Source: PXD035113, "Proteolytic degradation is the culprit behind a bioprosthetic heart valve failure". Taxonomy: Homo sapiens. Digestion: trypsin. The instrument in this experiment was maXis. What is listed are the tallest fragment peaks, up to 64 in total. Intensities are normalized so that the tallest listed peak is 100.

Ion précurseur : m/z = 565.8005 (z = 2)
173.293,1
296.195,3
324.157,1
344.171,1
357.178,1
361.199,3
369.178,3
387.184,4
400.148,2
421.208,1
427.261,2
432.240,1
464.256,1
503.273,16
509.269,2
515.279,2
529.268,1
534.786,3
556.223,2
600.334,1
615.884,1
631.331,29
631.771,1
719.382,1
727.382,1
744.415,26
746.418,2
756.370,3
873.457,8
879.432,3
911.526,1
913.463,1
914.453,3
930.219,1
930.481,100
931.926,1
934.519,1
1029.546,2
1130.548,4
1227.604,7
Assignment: TVGELQAAWR
Confidence in the match: confident, 99%
Modifications: none
Chemical formula: C50H79N15O15
Calculated monoisotopic mass: 1129.5880 Da
Matched intensity: 80%
Bond coverage: 8 of 9
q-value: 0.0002
Protein: Versican core protein (VCAN, P13611)
Specificity: one end was not made by the enzyme
Peak assignments:
344.171  y2-NH3
361.199  y2
369.178  b4-H2O
387.184  b4
432.240  y3
503.273  y4
515.279  y9^2+
631.331  y5
727.382  y6-NH3
744.415  y6
873.457  y7
913.463  y8-NH3
930.481  y8
1029.546  y9